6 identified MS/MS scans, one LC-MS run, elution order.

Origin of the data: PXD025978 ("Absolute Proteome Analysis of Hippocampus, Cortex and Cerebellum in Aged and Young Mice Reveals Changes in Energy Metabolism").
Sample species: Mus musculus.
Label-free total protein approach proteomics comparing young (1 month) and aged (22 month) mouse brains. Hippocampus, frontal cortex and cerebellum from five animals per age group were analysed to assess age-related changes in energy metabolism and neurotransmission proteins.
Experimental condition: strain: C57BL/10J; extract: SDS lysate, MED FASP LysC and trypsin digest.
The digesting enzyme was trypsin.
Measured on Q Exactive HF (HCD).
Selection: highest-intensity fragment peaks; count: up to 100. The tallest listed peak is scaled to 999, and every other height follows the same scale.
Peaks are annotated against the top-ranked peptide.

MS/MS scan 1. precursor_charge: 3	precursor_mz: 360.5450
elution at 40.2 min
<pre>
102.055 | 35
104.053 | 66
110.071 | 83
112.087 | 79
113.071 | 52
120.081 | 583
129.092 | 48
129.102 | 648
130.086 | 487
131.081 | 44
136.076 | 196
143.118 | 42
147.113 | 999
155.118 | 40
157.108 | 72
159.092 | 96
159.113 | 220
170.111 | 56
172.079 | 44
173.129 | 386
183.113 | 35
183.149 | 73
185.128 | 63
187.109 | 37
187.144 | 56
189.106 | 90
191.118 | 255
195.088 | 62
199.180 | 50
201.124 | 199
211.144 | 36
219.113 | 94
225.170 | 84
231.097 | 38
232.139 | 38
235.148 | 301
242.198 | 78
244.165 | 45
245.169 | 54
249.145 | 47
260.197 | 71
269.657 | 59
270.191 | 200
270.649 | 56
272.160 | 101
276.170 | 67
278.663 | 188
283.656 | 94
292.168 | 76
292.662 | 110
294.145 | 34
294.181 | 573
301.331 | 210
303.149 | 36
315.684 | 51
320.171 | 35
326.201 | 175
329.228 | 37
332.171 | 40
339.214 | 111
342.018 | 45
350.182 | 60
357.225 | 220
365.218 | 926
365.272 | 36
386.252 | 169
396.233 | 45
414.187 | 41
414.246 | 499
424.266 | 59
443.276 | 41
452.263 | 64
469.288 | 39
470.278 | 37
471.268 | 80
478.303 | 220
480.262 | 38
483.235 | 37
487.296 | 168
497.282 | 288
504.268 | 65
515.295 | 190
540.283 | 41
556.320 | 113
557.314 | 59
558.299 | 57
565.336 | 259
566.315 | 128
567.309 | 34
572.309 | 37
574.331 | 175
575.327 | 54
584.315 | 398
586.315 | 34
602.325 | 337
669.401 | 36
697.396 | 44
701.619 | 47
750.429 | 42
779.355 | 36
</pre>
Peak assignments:
mz,ion
147.11,y(1)
294.18,y(2)
365.22,y(3)
183.11,y(3)++
478.30,y(4)
565.34,y(5)
270.19,b(2)
357.23,b(3)
414.25,b(4)
515.30,b(5)
602.33,b(6)
129.10,y(1)-H2O
130.09,y(1)-NH3
276.17,y(2)-H2O
339.21,b(3)-H2O
170.11,b(3)-H2O++
396.23,b(4)-H2O
497.28,b(5)-H2O
249.15,b(5)-H2O++
584.32,b(6)-H2O
292.66,b(6)-H2O++
697.40,b(7)-H2O
242.20,a(2)
329.23,a(3)
386.25,a(4)
487.30,a(5)
574.33,a(6)
173.13,int IS-CO
185.13,int IA
191.12,int AF-CO
201.12,int IS
219.11,int AF
272.16,int SIA
112.09,Imm-R-NH3
120.08,Imm-F
Rank 1: RISGTSIAFK, firm, 99%
Modifications: none
Theoretical neutral mass: 1078.6135 Da

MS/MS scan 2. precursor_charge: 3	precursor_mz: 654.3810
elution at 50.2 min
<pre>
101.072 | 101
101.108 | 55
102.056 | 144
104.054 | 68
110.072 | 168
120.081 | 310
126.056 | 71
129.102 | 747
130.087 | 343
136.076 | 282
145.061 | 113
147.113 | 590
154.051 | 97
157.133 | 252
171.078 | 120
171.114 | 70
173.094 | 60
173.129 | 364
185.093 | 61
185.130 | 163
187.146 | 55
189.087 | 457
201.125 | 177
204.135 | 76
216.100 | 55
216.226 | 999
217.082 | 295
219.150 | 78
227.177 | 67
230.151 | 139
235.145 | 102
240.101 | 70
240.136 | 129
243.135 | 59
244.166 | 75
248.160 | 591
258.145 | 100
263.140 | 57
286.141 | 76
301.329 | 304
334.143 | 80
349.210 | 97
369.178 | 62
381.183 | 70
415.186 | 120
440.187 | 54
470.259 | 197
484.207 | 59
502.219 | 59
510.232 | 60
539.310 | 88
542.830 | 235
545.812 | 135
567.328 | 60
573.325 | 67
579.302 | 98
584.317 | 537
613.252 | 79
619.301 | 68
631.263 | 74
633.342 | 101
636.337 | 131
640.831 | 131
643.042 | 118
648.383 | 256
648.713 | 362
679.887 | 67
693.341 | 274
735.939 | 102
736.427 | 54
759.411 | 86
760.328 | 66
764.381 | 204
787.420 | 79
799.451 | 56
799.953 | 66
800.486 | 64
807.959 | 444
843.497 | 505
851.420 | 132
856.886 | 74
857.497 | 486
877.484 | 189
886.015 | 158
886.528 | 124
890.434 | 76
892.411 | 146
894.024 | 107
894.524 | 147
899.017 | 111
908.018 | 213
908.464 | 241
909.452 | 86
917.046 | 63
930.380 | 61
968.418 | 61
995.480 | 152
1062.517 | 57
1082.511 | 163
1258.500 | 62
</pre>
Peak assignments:
mz,ion
147.11,y(1)
248.16,y(2)
800.49,y(8)
542.83,y(11)++
877.48,b(7)
545.81,b(9)++
735.94,b(13)++
807.96,b(15)++
857.50,b(16)++
908.02,b(17)++
129.10,y(1)-H2O
130.09,y(1)-NH3
230.15,y(2)-H2O
799.45,b(15)-NH3++
899.02,b(17)-H2O++
102.06,a(1)
201.13,a(2)
648.38,precursor-H2O+++
648.71,precursor-NH3+++
240.14,int ISG-H2O
258.15,int ISG
101.11,Imm-K
110.07,Imm-H
799.95,b(15)-NH3++ isotope
Rank 1: EVHRLIEGRAPVISGVTK, good, 90%
Modifications: none
Theoretical neutral mass: 1960.1218 Da

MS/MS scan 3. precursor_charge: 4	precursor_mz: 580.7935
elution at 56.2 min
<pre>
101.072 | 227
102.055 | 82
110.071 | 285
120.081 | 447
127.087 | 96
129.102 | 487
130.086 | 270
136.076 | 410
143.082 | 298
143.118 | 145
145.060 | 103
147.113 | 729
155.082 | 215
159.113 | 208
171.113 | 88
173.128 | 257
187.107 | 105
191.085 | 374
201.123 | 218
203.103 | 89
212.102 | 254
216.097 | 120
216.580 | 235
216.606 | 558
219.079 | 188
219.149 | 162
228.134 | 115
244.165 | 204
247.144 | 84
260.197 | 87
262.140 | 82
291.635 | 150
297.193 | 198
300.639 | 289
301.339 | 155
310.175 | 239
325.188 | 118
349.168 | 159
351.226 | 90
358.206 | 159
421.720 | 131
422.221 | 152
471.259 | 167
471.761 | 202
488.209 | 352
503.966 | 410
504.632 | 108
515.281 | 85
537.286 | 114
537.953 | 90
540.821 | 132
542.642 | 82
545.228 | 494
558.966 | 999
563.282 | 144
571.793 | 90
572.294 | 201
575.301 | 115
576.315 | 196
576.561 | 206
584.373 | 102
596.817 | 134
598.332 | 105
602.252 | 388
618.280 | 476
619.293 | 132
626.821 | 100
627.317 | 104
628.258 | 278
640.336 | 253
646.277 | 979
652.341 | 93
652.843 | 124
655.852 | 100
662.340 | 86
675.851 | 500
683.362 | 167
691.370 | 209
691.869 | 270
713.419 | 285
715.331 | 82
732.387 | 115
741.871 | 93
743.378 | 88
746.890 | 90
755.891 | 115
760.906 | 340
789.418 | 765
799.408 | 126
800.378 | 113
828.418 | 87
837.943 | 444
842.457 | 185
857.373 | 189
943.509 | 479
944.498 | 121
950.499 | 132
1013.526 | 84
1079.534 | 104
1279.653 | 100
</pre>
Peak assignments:
mz,ion
147.11,y(1)
310.18,y(2)
950.50,y(7)
1079.53,y(8)
596.82,y(9)++
1279.65,y(10)
640.34,y(10)++
675.85,y(11)++
732.39,y(12)++
760.91,y(13)++
789.42,y(14)++
837.94,y(15)++
558.97,y(15)+++
488.21,b(4)
545.23,b(5)
646.28,b(6)
857.37,b(9)
129.10,y(1)-H2O
130.09,y(1)-NH3
628.26,b(6)-H2O
618.28,a(6)
212.10,int PGG
228.13,int GGL
325.19,int PGGL
101.07,Imm-Q
102.06,Imm-E
136.08,Imm-Y
Rank 1: RESDGTPGGLASLENERQIYK, firm, 99%
Modifications: none
Theoretical neutral mass: 2319.1455 Da

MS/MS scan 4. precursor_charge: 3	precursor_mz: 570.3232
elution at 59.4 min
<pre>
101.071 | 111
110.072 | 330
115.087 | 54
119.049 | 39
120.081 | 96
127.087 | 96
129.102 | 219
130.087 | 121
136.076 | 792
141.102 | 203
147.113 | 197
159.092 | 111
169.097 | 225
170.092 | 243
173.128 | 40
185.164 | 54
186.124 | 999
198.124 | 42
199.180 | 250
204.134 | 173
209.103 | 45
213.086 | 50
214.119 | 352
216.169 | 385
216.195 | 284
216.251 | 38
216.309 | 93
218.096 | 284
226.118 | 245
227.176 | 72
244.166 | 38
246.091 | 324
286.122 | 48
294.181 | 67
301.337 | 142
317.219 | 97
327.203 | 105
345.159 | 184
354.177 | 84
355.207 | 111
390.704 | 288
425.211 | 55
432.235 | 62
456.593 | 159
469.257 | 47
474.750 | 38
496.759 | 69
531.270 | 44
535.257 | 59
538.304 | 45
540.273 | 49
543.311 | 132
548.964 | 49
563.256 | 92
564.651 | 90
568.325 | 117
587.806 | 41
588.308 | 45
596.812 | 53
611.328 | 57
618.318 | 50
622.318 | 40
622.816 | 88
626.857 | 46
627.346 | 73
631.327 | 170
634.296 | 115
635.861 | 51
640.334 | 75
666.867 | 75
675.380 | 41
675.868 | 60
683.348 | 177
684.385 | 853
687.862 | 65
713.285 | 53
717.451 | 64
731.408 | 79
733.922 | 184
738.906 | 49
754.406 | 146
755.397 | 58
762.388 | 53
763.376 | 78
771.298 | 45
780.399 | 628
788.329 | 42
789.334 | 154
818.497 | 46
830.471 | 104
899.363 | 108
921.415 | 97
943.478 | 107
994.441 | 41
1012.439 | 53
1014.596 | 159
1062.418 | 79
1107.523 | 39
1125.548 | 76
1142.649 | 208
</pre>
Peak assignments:
mz,ion
147.11,y(1)
204.13,y(2)
317.22,y(3)
717.45,y(7)
818.50,y(8)
543.31,b(5)
754.41,b(7)
496.76,b(9)++
540.27,b(10)++
596.81,b(11)++
640.33,b(12)++
129.10,y(1)-H2O
130.09,y(1)-NH3
186.12,y(2)-H2O
531.27,b(10)-H2O++
587.81,b(11)-H2O++
588.31,b(11)-NH3++
631.33,b(12)-H2O++
687.86,b(13)-H2O++
564.65,precursor-NH3+++
110.07,Imm-H
Rank 1: RMLAAPNHTSLSILGK, good, 90%
Modifications: none
Theoretical neutral mass: 1707.9454 Da

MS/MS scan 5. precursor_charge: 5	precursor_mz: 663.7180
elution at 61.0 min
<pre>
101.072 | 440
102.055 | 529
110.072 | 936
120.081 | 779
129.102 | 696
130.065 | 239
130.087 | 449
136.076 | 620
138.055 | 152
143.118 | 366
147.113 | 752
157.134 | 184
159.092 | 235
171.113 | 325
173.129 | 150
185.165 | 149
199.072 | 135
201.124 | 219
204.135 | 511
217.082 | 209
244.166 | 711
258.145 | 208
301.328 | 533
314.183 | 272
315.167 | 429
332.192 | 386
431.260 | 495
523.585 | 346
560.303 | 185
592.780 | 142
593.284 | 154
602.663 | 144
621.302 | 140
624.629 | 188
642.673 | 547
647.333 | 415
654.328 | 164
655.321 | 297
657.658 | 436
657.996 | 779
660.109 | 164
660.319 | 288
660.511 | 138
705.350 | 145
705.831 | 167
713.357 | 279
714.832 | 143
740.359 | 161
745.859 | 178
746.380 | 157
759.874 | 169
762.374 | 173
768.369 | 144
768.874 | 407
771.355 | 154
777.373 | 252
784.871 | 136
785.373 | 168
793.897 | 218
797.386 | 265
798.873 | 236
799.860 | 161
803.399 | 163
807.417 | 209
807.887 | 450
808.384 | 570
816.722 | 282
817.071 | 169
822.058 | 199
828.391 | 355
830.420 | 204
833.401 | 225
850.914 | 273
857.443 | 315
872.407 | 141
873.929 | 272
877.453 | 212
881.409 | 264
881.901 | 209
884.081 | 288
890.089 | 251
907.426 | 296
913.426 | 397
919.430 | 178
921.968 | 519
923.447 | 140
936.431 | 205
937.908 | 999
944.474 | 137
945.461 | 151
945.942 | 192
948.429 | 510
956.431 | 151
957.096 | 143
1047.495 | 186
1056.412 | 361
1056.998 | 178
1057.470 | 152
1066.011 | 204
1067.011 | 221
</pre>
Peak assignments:
mz,ion
147.11,y(1)
204.14,y(2)
332.19,y(3)
431.26,y(4)
560.30,y(5)
647.33,y(6)
762.37,y(7)
833.40,y(8)
948.43,y(9)
1047.50,y(10)
592.78,y(11)++
713.36,y(13)++
777.37,y(14)++
850.91,y(15)++
714.83,b(11)++
807.89,b(12)++
881.41,b(13)++
1066.01,b(16)++
890.09,b(21)+++
129.10,y(1)-H2O
130.09,y(1)-NH3
314.18,y(3)-H2O
315.17,y(3)-NH3
768.37,y(14)-H2O++
768.87,y(14)-NH3++
705.83,b(11)-H2O++
798.87,b(12)-H2O++
872.41,b(13)-H2O++
936.43,b(14)-H2O++
1057.00,b(16)-H2O++
102.06,a(1)
217.08,a(2)
660.11,precursor-H2O^5
660.32,precursor-NH3^5
101.07,Imm-Q
110.07,Imm-H
120.08,Imm-F
136.08,Imm-Y
159.09,Imm-W
593.28,y(11)++ isotope
808.38,b(12)++ isotope
Rank 1: EDLQRYHNRDTWFQLQHVDADSEVQGK, firm, 99%
Modifications: none
Theoretical neutral mass: 3313.5501 Da

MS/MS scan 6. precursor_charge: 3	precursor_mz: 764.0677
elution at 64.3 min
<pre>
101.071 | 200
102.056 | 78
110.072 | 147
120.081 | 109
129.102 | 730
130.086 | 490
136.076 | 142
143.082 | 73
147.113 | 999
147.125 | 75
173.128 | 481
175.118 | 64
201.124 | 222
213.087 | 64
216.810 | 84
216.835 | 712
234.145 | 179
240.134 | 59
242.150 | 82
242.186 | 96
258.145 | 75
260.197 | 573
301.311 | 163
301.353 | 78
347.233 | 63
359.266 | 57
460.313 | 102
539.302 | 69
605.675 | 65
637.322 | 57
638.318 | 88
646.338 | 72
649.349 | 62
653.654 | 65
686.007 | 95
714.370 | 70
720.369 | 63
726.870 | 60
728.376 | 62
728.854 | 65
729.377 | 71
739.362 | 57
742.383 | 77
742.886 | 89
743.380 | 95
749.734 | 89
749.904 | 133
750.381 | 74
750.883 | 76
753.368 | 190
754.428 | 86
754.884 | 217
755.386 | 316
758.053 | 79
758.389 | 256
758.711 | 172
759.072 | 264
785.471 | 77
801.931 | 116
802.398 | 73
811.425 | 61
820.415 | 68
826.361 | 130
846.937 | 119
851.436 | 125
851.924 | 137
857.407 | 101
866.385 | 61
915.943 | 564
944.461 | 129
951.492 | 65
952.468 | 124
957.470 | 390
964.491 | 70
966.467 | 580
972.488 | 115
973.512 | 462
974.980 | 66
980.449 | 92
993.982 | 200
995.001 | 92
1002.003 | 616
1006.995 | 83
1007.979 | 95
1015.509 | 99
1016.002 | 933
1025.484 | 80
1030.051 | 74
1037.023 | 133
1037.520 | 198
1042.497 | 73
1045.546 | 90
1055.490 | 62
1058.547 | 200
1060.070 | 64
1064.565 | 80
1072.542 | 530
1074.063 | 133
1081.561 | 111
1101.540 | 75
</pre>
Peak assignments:
mz,ion
147.11,y(1)
260.20,y(2)
359.27,y(3)
460.31,y(4)
785.47,y(7)
1045.55,y(18)++
201.12,b(2)
258.15,b(3)
638.32,b(11)++
753.37,b(13)++
915.94,b(16)++
966.47,b(17)++
1016.00,b(18)++
1072.54,b(19)++
129.10,y(1)-H2O
130.09,y(1)-NH3
242.19,y(2)-H2O
1037.02,y(18)-NH3++
240.13,b(3)-H2O
957.47,b(17)-H2O++
1007.00,b(18)-H2O++
173.13,a(2)
758.39,precursor-NH3+++
102.06,Imm-E
136.08,Imm-Y
1037.52,y(18)-NH3++ isotope
Rank 1: SIGCDRPINYRTEPVETVLK, good, 90%
Modifications: none
Theoretical neutral mass: 2289.1787 Da